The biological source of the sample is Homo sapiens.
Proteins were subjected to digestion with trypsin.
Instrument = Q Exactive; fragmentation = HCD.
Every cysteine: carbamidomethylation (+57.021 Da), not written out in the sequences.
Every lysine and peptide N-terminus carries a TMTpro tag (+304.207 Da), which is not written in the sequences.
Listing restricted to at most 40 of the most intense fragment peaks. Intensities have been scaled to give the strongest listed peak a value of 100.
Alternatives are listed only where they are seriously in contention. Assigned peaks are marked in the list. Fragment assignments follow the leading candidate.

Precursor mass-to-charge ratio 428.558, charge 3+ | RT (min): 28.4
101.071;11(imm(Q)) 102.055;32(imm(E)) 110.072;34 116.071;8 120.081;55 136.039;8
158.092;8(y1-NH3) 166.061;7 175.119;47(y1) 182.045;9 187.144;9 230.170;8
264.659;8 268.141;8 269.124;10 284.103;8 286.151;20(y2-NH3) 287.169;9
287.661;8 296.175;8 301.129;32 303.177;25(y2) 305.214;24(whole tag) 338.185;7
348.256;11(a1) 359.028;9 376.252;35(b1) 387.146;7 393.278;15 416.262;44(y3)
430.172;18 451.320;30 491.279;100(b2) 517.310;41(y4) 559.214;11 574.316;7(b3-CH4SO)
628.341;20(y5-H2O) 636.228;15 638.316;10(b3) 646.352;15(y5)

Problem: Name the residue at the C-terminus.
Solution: Arginine (R)

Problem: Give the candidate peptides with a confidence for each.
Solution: ADM[Oxidation]ETLQR (confidence 99%)

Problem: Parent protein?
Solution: Threonine--tRNA ligase 1, cytoplasmic (TARS1, P26639), residues 289 to 296.

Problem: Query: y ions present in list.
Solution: y1, y2, y3, y4 and y5.

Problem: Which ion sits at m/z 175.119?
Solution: For m/z 175.119, the assignment is y1: the last residue (R), charge 1+.